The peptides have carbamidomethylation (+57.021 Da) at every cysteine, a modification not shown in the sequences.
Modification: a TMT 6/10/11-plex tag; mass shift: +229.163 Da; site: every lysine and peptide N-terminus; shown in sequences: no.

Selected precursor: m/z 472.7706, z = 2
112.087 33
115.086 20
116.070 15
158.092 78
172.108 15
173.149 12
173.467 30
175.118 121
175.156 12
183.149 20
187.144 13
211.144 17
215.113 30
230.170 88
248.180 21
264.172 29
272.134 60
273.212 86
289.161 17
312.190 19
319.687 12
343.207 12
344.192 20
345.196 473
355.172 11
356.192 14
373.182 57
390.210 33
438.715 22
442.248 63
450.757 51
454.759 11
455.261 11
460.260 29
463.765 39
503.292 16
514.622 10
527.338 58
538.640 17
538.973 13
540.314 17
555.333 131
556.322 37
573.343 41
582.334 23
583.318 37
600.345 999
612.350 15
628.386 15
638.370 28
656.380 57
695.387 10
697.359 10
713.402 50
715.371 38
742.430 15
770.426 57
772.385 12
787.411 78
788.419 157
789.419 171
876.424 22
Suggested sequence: DPITGGR
Assignment confidence: very high
Close rivals: none
Chemical formula: C37[13C]4H70N11[15N]O13
Calculated monoisotopic mass: 943.5290 Da
Error: -2.5 ppm
Intensity explained: 71%
Backbone bonds with an ion: 6 of 6
Source protein: Bys1 family protein (CTHT_0027570, G0S763)
Residues: 61-67
Organism: Chaetomium thermophilum
Residues the ladder does not order: none
Ion assignments:
  112.087 immonium R-NH3
  158.092 y1-NH3
  175.118 y1
  183.149 int(PI-CO)
  211.144 int(PI)
  215.113 y2-NH3
  230.170 cleaved tag
  272.134 y3-NH3
  289.161 y3
  312.190 int(PIT)
  345.196 b1
  373.182 y4-NH3
  390.210 y4
  442.248 b2
  463.765 prec-H2O++
  503.292 y5
  527.338 a3
  555.333 b3
  582.334 y6-H2O
  583.318 y6-NH3
  600.345 y6
  628.386 a4
  638.370 b4-H2O
  656.380 b4
  695.387 b5-H2O
  713.402 b5
  742.430 a6
  770.426 b6

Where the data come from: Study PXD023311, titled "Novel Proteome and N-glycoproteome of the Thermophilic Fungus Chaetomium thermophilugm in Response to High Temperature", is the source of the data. The sample comes from Thermochaetoides thermophila. The sample: strain: CGMCC 3.17990; material: mycelium; medium: CCM medium; time: 3 days growth; temperature: 30, 50 and 55 °C mixed in one TMT set; fraction: 16. Digested with trypsin. The instrument in this experiment was Q Exactive Plus; ions were fragmented by HCD.